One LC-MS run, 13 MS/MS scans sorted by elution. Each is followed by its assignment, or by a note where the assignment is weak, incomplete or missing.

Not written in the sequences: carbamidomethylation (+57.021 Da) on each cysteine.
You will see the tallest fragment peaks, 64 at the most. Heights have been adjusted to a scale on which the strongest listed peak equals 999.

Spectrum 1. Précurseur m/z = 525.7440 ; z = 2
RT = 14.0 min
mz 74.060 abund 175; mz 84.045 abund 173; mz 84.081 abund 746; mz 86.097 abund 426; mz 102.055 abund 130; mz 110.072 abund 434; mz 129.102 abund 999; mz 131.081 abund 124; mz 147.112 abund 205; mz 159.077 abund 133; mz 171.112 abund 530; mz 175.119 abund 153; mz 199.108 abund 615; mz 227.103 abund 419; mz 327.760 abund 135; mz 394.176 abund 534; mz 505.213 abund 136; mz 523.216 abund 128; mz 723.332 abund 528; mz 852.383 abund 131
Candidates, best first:
#1 TPESIECSK	fairly confident
Identified fragments: 147.112 y1 | 394.176 y3 | 523.216 y4 | 723.332 y6 | 852.383 y7 | 199.108 b2 | 129.102 y1-H2O | 505.213 y4-H2O | 74.060 a1 | 171.112 a2 | 227.103 internal PE | 84.045 E-H2O immonium | 84.081 K-NH3 immonium | 86.097 L/I immonium | 102.055 E immonium

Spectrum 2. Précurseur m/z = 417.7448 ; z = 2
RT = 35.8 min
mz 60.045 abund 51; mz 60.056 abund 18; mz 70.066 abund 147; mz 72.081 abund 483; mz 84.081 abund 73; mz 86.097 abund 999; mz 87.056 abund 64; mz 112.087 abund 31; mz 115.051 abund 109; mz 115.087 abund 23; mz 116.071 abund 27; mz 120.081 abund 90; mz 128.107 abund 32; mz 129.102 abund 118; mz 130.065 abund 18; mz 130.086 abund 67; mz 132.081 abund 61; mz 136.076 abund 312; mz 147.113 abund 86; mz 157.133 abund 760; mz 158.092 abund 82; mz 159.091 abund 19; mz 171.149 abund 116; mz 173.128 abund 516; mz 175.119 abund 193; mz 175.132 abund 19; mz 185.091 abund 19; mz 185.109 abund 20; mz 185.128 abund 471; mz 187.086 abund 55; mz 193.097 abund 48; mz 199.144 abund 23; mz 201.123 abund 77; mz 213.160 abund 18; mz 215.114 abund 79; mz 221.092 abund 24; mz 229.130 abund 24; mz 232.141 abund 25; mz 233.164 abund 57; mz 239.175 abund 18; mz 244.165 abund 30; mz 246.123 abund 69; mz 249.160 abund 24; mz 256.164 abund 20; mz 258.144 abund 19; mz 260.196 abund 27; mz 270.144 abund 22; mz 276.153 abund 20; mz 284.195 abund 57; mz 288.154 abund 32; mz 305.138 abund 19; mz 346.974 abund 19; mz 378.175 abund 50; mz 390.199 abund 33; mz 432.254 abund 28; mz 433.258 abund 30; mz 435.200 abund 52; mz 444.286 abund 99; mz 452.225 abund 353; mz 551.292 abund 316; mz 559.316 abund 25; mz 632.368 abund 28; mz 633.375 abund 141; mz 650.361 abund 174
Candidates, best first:
#1 ALVVGYGR	leaning
Identified fragments: 175.119 y1 | 232.141 y2 | 452.225 y4 | 551.292 y5 | 276.153 y5²⁺ | 650.361 y6 | 185.128 b2 | 284.195 b3 | 158.092 y1-NH3 | 215.114 y2-NH3 | 378.175 y3-NH3 | 435.200 y4-NH3 | 157.133 a2 | 171.149 internal VV-CO | 193.097 internal GY-CO | 199.144 internal VV | 213.160 internal LV | 221.092 internal GY | 256.164 internal VVG | 72.081 V immonium | 86.097 L/I immonium | 112.087 R-NH3 immonium | 136.076 Y immonium

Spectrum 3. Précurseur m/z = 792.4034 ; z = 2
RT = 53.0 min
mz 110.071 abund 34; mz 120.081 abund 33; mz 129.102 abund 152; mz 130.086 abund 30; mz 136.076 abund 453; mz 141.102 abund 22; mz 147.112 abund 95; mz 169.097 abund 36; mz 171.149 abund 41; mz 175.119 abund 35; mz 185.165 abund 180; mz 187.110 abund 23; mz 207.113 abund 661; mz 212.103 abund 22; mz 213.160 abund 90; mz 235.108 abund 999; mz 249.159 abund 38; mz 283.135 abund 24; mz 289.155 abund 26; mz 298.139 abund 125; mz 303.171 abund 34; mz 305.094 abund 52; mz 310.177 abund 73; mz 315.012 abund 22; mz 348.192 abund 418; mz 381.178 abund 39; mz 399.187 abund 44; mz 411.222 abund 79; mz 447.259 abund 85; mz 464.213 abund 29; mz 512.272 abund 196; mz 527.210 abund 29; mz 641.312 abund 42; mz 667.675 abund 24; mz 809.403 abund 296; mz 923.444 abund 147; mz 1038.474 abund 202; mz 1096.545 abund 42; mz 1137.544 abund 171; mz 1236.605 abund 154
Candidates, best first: no reliable match

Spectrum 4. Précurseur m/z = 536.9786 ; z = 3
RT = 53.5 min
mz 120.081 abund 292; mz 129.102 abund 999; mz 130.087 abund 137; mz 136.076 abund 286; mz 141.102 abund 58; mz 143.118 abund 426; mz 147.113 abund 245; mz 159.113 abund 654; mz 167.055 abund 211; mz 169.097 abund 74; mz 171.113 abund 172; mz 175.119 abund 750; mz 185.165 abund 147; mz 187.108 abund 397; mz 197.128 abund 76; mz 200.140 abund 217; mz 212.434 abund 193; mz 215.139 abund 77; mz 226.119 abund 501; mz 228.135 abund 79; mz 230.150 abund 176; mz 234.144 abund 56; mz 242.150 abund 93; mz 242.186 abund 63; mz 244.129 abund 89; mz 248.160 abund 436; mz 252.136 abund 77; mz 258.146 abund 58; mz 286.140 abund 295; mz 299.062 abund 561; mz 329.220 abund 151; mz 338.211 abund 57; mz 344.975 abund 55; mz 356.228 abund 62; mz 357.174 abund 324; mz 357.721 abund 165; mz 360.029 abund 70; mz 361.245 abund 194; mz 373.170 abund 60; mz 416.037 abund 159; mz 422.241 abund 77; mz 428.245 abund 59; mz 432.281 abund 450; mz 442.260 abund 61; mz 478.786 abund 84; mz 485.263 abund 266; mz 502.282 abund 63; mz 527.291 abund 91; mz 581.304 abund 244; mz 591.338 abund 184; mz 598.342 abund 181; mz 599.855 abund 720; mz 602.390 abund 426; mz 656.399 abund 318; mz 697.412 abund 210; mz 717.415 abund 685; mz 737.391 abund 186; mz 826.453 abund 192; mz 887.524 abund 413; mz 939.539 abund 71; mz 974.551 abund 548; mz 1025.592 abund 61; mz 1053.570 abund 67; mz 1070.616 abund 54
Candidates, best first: no peptide assigned

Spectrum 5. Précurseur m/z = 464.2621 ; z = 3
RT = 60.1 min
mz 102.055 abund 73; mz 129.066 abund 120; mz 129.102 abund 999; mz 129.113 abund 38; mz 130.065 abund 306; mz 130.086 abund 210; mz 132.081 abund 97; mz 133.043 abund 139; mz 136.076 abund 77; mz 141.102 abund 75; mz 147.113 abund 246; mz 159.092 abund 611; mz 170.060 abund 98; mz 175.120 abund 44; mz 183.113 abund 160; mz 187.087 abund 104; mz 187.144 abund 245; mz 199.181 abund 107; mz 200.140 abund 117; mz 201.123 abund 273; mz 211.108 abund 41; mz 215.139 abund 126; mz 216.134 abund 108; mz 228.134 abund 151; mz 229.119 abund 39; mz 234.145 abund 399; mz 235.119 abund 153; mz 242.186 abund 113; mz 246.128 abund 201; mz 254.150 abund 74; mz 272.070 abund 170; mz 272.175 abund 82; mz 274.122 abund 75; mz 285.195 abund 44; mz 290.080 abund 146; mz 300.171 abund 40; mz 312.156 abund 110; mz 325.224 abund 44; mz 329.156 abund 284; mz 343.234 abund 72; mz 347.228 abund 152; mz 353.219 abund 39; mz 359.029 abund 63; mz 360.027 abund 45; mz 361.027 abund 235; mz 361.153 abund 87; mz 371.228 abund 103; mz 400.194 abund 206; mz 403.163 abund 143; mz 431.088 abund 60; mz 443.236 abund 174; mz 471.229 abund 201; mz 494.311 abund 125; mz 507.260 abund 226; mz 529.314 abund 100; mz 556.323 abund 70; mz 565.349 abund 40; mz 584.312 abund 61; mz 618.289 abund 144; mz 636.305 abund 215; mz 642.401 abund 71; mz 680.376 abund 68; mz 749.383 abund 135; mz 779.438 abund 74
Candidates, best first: none found

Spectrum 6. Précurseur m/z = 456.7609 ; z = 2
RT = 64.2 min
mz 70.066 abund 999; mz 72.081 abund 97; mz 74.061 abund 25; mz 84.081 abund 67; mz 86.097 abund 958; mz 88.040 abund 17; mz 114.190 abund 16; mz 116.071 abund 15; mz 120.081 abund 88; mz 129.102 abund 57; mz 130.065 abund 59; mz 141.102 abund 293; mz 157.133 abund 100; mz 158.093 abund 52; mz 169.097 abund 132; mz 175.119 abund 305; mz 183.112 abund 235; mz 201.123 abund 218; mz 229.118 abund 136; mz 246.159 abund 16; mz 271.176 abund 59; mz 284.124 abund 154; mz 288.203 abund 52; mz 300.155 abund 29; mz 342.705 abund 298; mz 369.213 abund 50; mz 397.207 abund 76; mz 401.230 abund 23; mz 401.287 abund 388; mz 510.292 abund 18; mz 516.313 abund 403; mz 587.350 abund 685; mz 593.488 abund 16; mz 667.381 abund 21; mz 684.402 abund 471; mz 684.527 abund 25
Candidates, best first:
#1 EVPDALLR	tentative
#2 LDPVEALR	doubtful
#3 EVPADLLR	doubtful
Identified fragments for the leading candidate: 175.119 y1 | 288.203 y2 | 401.287 y3 | 587.350 y5 | 684.402 y6 | 342.705 y6²⁺ | 229.118 b2 | 158.093 y1-NH3 | 271.176 y2-NH3 | 667.381 y6-NH3 | 201.123 a2 | 284.124 internal PDA | 300.155 internal DAL | 397.207 internal PDAL | 510.292 internal PDALL | 70.066 P immonium | 72.081 V immonium | 86.097 L/I immonium | 88.040 D immonium

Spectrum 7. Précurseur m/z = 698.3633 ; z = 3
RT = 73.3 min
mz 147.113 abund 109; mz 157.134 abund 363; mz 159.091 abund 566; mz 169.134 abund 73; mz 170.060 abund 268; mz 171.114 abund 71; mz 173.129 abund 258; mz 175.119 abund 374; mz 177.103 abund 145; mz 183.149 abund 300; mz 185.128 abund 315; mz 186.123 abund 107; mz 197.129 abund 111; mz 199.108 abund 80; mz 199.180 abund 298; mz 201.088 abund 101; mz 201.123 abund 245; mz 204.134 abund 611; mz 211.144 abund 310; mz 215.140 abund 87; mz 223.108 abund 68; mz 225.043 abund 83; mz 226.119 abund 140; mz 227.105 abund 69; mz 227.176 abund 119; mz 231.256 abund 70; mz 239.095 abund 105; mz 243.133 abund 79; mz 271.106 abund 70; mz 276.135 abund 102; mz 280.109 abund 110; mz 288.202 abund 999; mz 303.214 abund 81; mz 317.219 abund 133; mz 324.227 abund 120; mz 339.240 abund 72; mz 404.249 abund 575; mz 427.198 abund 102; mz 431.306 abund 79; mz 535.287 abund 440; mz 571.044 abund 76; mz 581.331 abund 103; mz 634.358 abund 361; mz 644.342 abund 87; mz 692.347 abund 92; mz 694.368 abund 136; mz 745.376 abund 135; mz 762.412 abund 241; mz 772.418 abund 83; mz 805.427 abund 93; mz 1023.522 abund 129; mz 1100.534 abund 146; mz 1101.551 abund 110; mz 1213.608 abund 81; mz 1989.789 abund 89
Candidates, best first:
#1 WEKPILTDSGGFQVMSLGK	fairly confident
Identified fragments: 147.113 y1 | 204.134 y2 | 317.219 y3 | 404.249 y4 | 535.287 y5 | 634.358 y6 | 762.412 y7 | 1023.522 y10 | 186.123 y2-H2O | 427.198 b3-NH3 | 692.347 prec-H2O³⁺ | 324.227 internal PIL | 339.240 internal KPI | 159.091 W immonium

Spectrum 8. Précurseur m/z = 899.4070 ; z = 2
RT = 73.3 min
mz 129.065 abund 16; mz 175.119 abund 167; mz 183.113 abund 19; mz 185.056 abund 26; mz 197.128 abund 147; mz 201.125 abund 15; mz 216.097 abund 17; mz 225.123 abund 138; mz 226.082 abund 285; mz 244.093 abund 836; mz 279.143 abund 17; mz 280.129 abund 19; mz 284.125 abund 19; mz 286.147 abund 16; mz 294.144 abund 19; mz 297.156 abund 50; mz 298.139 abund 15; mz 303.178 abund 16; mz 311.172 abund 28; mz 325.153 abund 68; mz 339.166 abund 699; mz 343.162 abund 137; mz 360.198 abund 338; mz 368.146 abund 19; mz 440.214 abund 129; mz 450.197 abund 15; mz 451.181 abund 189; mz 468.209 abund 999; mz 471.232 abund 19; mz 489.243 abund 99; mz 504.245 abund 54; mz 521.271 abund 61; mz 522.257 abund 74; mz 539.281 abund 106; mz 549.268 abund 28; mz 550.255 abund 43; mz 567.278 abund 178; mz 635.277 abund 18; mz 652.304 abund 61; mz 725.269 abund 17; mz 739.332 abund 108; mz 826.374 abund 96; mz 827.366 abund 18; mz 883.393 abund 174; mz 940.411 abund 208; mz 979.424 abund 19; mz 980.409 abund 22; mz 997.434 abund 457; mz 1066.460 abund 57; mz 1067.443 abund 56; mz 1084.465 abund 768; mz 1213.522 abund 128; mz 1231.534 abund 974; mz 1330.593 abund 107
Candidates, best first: unknown

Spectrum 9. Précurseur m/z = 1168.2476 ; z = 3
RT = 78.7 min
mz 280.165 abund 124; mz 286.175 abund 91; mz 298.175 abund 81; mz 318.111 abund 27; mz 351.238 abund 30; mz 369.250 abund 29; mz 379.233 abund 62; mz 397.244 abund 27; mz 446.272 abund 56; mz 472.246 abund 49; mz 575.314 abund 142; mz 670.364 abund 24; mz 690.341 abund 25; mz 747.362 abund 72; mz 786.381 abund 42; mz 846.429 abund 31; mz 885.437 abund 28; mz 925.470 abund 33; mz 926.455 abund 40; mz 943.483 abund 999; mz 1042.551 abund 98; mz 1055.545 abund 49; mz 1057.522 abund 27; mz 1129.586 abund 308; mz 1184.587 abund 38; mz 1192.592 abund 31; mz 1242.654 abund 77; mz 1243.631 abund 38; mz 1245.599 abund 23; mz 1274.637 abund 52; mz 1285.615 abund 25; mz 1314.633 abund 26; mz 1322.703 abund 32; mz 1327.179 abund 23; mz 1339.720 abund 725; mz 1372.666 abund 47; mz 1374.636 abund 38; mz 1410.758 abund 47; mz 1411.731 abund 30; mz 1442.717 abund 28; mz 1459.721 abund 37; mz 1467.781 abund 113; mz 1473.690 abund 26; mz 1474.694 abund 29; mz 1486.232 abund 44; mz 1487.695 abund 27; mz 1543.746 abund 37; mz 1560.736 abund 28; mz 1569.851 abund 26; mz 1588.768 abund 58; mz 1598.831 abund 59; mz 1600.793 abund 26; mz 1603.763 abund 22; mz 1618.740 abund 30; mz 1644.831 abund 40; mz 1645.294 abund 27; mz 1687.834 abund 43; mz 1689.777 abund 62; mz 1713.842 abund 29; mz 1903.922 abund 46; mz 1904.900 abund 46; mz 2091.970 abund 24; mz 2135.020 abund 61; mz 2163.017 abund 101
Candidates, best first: unknown

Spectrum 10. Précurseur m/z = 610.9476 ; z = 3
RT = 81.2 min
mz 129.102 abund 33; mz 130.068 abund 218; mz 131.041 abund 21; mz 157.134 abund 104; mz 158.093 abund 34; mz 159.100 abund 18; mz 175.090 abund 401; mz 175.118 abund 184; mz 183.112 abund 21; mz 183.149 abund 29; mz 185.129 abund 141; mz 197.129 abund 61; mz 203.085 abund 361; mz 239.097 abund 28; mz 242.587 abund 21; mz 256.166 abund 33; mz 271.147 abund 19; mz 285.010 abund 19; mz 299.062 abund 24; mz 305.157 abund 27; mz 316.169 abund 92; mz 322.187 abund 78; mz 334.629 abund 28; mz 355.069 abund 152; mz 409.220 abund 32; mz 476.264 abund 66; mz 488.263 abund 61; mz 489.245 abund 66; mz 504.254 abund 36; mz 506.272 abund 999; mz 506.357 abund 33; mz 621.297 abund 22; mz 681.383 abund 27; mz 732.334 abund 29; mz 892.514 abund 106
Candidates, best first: no reliable match

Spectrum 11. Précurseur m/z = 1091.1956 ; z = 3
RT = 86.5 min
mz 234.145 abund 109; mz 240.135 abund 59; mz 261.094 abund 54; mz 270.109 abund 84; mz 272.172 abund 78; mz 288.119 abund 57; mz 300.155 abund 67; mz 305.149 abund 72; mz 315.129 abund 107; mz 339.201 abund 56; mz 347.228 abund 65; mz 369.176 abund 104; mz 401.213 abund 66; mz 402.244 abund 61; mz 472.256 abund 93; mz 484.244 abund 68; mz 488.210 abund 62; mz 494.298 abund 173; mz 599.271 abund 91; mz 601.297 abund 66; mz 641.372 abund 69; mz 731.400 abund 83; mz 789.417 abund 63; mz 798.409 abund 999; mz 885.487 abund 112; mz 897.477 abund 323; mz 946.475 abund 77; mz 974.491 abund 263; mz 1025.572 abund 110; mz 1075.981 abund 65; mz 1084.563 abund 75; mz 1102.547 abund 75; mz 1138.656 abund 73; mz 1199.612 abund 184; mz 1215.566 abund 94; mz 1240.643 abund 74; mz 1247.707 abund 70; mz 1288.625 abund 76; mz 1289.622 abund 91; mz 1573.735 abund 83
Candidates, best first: none found

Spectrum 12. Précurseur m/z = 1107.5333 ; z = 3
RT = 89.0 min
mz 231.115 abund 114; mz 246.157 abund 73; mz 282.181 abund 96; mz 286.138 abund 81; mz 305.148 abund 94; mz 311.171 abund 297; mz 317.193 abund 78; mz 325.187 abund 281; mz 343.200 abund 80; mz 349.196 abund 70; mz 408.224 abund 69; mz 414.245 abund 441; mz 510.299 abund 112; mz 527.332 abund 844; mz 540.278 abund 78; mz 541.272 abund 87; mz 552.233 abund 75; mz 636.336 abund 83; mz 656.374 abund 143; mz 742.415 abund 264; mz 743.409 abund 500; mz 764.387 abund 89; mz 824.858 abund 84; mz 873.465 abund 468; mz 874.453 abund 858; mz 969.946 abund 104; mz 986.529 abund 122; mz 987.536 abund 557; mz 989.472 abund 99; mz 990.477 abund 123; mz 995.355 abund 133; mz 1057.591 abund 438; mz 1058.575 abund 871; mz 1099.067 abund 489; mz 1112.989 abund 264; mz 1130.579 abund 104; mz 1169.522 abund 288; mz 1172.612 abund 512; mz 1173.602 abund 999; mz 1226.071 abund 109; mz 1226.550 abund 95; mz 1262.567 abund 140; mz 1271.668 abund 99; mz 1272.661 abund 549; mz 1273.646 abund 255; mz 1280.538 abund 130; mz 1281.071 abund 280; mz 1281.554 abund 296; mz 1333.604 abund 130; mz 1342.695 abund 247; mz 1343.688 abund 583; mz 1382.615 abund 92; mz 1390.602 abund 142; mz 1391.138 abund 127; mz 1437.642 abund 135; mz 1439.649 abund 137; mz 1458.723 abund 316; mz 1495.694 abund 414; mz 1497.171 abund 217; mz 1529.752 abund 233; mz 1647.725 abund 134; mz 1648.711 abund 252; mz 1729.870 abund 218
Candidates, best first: not identified

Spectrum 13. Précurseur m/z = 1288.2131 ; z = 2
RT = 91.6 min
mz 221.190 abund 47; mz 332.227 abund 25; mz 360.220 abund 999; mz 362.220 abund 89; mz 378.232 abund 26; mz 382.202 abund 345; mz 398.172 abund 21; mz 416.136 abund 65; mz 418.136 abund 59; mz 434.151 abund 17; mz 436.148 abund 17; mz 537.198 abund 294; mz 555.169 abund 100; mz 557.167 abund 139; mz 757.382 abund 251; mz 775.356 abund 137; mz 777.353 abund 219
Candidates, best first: unknown

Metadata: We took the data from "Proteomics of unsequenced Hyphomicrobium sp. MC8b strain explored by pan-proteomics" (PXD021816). The sample material stems from Hyphomicrobium sp. MC8b. Recorded for this sample: strain: MC8b; material: cells; medium: mineral minimal medium; time: exponential phase; genome: PRJEB40967. Protease for the digest: trypsin. Spectrometer: Q Exactive HF.